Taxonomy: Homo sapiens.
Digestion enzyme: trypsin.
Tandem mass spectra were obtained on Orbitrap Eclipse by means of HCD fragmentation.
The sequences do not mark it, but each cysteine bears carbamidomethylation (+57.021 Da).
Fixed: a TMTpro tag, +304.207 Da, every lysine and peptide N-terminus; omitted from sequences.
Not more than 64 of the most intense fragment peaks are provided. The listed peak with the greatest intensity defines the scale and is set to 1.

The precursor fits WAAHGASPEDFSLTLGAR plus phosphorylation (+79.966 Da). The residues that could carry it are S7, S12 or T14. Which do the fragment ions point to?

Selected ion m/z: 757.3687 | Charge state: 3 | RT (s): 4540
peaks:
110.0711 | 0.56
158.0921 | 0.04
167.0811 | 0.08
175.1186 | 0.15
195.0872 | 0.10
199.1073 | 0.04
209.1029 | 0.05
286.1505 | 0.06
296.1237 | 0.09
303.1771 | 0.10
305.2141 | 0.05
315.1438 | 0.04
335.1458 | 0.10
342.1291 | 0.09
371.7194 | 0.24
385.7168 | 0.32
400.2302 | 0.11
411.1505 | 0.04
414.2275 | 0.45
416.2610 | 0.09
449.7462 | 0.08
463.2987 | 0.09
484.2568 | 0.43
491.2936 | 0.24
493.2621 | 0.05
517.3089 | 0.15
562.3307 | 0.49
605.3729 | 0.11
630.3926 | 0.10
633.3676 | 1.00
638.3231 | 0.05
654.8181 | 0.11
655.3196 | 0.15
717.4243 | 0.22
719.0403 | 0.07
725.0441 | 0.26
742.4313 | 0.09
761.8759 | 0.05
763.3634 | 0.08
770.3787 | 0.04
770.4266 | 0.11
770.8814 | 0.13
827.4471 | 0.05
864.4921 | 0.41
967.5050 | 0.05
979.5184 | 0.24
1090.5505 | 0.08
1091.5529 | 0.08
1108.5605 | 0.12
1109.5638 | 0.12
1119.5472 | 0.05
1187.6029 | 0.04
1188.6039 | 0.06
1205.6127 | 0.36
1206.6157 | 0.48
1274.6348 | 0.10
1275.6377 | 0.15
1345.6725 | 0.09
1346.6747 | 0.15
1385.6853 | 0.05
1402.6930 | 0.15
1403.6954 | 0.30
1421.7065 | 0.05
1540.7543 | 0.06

S7, not S12, is consistent with y8 at 864.4921, y9 at 979.5184 and y11 at 1205.6127. The fragment evidence, y8 at 864.4921, y9 at 979.5184 and y11 at 1205.6127, agrees with S7 but not with T14. Answer: S7 (WAAHGAS[Phospho]PEDFSLTLGAR).

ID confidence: confident
Annotation:
175.12	y1
303.18	y3
416.26	y4
517.31	y5
630.39	y6
717.42	y7
864.49	y8
979.52	y9
1108.56	y10
1205.61	y11
491.29	b1
562.33	b2
633.37	b3
770.43	b4
385.72	b4²⁺
827.45	b5
414.23	b5²⁺
449.75	b6²⁺
158.09	y1-NH3
286.15	y3-NH3
1090.55	y10-H2O
1187.60	y11-H2O
1274.63	y12-H3PO4
1345.67	y13-H3PO4
1402.69	y14-H3PO4
770.38	y15-H3PO4²⁺
967.51	b7-H3PO4
484.26	b7-H3PO4²⁺
654.82	b10-H3PO4²⁺
463.30	a1
605.37	a3
742.43	a4
195.09	internal-HG
209.10	internal-AH
342.13	internal-PED
110.07	immonium H
305.21	cleaved tag
655.32	b10-H3PO4²⁺ isotope
1091.55	y10-H2O isotope
1109.56	y10 isotope
1188.60	y11-H2O isotope
1206.62	y11 isotope
1275.64	y12-H3PO4 isotope